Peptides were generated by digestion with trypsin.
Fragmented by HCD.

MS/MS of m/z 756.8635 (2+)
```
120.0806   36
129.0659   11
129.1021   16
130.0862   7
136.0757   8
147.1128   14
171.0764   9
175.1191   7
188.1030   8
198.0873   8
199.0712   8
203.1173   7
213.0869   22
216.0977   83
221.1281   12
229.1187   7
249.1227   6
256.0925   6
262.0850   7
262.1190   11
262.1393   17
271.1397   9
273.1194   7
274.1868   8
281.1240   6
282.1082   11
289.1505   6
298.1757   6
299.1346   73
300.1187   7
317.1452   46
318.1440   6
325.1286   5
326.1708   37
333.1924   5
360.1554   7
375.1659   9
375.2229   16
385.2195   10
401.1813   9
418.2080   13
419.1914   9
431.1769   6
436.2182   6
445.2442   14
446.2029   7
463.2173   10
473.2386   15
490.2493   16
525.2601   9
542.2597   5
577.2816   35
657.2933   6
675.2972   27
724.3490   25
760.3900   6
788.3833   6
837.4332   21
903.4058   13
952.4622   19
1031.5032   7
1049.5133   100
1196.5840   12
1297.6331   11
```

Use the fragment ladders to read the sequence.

With m/z 756.8635 and charge 2+, the precursor has a neutral mass of 1511.712 Da.

y series, read from the C-terminus, starting from water plus a proton (19.018):
y1 147.1128: +128.0950 = K
y2 262.1393: +115.0265 = D
y3 375.2229: +113.0836 = L/I
y4 490.2493: +115.0264 = D
y5 577.2816: +87.0323 = S
y6 724.3490: +147.0674 = F
y7 837.4332: +113.0842 = L/I
y8 952.4622: +115.0290 = D
y9 1049.5133: +97.0511 = P
y10 1196.5840: +147.0707 = F
y11 1297.6331: +101.0491 = T
Mass difference, last y ion to MH+: 215.09 = a gap (could be N + T, or Q + S, in either order)

The b series is read from the N-terminus and starts from a proton (1.007):
b2 216.0977: +215.0904 = a gap (could be N + T, or Q + S, in either order)
b3 317.1452: +101.0475 = T

These singly charged ions give only part of the sequence: <215.0904>TFPDLFSDLDK. Mass does not tell L from I, so L stands for either.

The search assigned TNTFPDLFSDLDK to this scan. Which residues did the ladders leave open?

215.0904: TN, 215.091 by calculation
Total: 1511.714 Da calculated, 1511.712 Da from the precursor.

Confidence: confident
Matched peaks: 147.11 = y1+ +K | 262.14 = y2+ +D | 375.22 = y3+ +L | 490.25 = y4+ +D | 577.28 = y5+ +S | 724.35 = y6+ +F | 837.43 = y7+ +L | 952.46 = y8+ +D | 1049.51 = y9+ +P | 525.26 = y9++ | 1196.58 = y10+ +F | 1297.63 = y11+ +T | 216.10 = b2+ +TN | 317.15 = b3+ +T | 129.10 = y1-H2O+ | 130.09 = y1-NH3+ | 1031.50 = y9-H2O+ | 198.09 = b2-H2O+ | 199.07 = b2-NH3+ | 299.13 = b3-H2O+ | 300.12 = b3-NH3+ | 446.20 = b4-H2O+ | 188.10 = a2+ | 289.15 = a3+ | 213.09 = internal PD | 221.13 = internal TF-CO | 229.12 = internal DL | 249.12 = internal TF | 326.17 = internal PDL | 360.16 = internal FPD | 431.18 = internal SDLD | 463.22 = internal DLFS | 473.24 = internal FPDL | 675.30 = internal PDLFSD | 120.08 = F immonium